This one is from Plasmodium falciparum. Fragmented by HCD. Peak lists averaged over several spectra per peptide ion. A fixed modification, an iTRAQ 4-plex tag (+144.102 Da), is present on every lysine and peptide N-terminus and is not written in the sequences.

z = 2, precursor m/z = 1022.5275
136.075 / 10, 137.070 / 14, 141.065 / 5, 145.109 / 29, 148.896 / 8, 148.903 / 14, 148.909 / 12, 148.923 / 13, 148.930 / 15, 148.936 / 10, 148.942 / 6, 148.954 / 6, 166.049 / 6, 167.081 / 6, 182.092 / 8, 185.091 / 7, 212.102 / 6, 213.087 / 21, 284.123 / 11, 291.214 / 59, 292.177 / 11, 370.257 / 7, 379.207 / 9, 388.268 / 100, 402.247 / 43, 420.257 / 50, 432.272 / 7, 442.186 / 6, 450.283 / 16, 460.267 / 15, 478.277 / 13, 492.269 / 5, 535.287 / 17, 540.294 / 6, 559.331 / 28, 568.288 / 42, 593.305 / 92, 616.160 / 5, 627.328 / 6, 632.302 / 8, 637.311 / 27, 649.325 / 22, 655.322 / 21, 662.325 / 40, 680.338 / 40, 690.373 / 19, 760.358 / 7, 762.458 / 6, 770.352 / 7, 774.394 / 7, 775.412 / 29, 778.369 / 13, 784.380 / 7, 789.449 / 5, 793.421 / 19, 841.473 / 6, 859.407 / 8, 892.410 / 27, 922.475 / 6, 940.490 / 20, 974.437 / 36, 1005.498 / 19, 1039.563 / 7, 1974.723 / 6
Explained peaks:
y1+: 291.21
y2+: 420.26
y3+: 535.29
y4+: 649.33
y5+: 778.37
y6+: 892.41
y7+: 1005.50
b1+: 292.18
b2+: 379.21
b3+: 478.28
b4+: 593.31
b5+: 680.34
b6+: 793.42
b7+: 940.49
b8+: 1039.56
y2-H2O+: 402.25
y4-NH3+: 632.30
y5-H2O+: 760.36
b3-H2O+: 460.27
b5-H2O+: 662.33
b6-H2O+: 775.41
b7-H2O+: 922.48
a3+: 450.28
tag ion: 145.11
Hits:
1. FSVDSLFVLNENDEK (99%)
PTMs: only the fixed ones | Share of listed intensity explained: 53% | Backbone bonds with an ion: 14 of 14 | Residues the ladder does not order: none